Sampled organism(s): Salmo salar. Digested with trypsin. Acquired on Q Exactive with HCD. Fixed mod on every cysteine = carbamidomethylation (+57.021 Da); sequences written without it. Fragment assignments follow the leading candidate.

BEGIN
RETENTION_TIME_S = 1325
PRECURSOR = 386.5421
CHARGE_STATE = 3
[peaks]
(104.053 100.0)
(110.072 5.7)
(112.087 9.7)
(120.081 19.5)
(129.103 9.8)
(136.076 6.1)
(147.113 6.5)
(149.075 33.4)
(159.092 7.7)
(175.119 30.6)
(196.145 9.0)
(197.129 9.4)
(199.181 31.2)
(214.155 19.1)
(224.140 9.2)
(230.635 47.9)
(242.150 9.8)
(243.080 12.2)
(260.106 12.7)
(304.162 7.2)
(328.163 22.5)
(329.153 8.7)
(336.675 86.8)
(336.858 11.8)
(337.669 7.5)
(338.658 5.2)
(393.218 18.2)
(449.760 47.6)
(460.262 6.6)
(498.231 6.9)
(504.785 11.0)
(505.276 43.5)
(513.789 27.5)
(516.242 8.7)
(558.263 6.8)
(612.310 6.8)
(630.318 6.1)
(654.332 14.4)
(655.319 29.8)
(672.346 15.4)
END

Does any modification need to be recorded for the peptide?
No reportable modification.

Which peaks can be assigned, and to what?
y1 (175.12); y2 (304.16); y3 (460.26); y3++ (230.64); y5 (672.35); y5++ (336.68); y6++ (393.22); y7++ (449.76); y8++ (513.79); b2 (260.11); y4-NH3 (558.26); y5-H2O (654.33); y5-NH3 (655.32); y5-NH3++ (328.16); y8-H2O++ (504.79); y8-NH3++ (505.28); b2-NH3 (243.08); int(QL-CO) (214.16); int(QL) (242.15); int(PDRE) (498.23); immonium M (104.05); immonium R-NH3 (112.09)

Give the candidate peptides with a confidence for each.
MQLIPDRER, 0.99

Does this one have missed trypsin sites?
1, on the C-terminal side of R7.